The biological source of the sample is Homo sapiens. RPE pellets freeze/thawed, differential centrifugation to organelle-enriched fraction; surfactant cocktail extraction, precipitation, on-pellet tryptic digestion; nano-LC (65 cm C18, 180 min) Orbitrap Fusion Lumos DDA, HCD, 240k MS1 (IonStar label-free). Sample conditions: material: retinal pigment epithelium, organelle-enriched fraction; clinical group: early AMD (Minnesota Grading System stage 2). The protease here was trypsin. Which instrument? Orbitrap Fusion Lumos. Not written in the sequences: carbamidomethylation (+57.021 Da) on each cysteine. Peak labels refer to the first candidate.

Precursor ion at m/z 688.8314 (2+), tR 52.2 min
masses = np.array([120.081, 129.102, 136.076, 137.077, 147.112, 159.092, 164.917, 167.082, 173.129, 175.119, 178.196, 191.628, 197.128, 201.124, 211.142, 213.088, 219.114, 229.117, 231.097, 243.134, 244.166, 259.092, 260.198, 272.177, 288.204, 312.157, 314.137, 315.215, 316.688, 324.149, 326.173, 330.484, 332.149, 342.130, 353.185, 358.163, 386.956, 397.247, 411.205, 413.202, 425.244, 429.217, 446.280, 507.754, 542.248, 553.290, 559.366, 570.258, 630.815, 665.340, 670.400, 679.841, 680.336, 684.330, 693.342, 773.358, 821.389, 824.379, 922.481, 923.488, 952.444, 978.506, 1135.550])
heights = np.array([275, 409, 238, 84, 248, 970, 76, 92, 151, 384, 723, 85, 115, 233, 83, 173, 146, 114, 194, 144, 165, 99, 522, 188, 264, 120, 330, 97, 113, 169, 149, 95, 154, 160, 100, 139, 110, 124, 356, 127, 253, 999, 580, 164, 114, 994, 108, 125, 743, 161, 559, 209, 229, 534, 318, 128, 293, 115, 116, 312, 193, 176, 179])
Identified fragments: 175.12 -> y1 +R, 553.29 -> y5, 684.33 -> y6 +M, 821.39 -> y7 +H, 411.21 -> y7++, 952.44 -> y8 +M, 326.17 -> b3 +[Gln->pyro-Glu]-QLT, 425.24 -> b4 +V, 693.34 -> b6 +MH, 824.38 -> b7 +M, 197.13 -> a2, 397.25 -> a4, 679.84 -> prec-H2O++, 680.34 -> prec-H2O++ 13C
Assignment: [Gln->pyro-Glu]-QLTVMHMPGHSR
ID confidence: very strong
PTMs: cyclisation to pyroglutamate on the N-terminus
Calculated monoisotopic mass: 1375.6489 Da
Mass error: -0.5 ppm
Backbone bonds with an ion: 6 of 11
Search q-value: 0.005
Order taken from the database: Q1-T3, P8-S11